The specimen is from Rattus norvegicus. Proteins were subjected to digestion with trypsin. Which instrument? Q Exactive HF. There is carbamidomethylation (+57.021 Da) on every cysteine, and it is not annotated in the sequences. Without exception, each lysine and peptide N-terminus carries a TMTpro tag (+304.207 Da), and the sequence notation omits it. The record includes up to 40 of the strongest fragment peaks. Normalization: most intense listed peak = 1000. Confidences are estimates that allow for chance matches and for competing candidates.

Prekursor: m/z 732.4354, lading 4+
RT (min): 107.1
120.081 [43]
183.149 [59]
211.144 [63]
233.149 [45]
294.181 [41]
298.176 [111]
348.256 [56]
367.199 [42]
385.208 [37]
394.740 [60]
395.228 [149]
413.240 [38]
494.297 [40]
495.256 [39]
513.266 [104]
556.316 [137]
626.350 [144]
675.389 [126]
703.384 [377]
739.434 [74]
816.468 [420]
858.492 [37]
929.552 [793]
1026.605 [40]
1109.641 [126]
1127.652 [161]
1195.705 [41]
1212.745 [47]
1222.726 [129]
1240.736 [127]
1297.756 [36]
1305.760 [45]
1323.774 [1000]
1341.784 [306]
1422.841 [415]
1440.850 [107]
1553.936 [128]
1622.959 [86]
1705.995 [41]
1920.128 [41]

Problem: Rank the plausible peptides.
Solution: HNFILPTLTVLSTLTLPLSSQLIT (very strong, 99%)

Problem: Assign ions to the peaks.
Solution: 1323.774: b9-H2O | 929.552: b5 | 816.468: b4 | 1422.841: b10-H2O | 703.384: b3 | 1341.784: b9 | 1127.652: b7 | 626.350: int(PLSSQL) | 556.316: b2 | 1222.726: b8-H2O | 1553.936: b11 | 1240.736: b8 | 1109.641: b7-H2O | 675.389: a3 | 298.176: int(PLS) | 1440.850: b10 | 513.266: int(PLSSQ) | 1622.959: b12-H2O | 211.144: int(LP) | 183.149: int(LP-CO) | 1212.745: a8 | 233.149: y2 | 120.081: immonium F | 1026.605: b6 | 413.240: int(PTLT) | 858.492: y8 | 385.208: int(PLSS)